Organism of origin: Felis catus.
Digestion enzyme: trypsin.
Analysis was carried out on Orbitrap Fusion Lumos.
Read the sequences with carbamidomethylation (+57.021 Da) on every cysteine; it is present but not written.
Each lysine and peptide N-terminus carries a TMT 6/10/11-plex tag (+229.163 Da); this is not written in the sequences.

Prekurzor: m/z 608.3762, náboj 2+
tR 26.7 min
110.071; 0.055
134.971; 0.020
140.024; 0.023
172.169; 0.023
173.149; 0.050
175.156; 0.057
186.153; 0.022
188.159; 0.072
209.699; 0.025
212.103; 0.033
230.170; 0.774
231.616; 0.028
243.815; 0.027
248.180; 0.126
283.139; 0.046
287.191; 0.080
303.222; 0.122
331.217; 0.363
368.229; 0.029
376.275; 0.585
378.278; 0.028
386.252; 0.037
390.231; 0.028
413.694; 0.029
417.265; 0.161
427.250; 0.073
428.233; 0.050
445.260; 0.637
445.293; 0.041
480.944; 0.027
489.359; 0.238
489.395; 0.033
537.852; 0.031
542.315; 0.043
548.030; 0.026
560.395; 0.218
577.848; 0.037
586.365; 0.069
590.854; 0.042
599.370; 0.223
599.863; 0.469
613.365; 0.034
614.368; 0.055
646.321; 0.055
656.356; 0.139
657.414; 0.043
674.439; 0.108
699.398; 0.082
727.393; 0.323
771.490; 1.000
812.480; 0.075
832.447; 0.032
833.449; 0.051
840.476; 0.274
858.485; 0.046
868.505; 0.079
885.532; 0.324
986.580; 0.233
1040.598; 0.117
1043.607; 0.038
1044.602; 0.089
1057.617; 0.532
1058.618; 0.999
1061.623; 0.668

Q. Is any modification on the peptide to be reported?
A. No, none.

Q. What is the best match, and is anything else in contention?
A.
* TNPNAIK: firm

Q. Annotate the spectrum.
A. 376.275 is y1, 489.359 is y2, 560.395 is y3, 674.439 is y4, 771.490 is y5, 386.252 is y5 2+, 885.532 is y6, 331.217 is b1, 445.260 is b2, 542.315 is b3, 656.356 is b4, 727.393 is b5, 840.476 is b6, 657.414 is y4-NH3, 868.505 is y6-NH3, 427.250 is b2-H2O, 428.233 is b2-NH3, 303.222 is a1, 417.265 is a2, 699.398 is a5, 812.480 is a6, 599.370 is precursor-H2O 2+, 599.863 is precursor-NH3 2+, 212.103 is internal-NP, 283.139 is internal-PNA, 230.170 is tag ion

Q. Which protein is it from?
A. Phosphoenolpyruvate carboxykinase, cytosolic [GTP] (PCK1, A0ABI7WKA3), residues 343 to 349.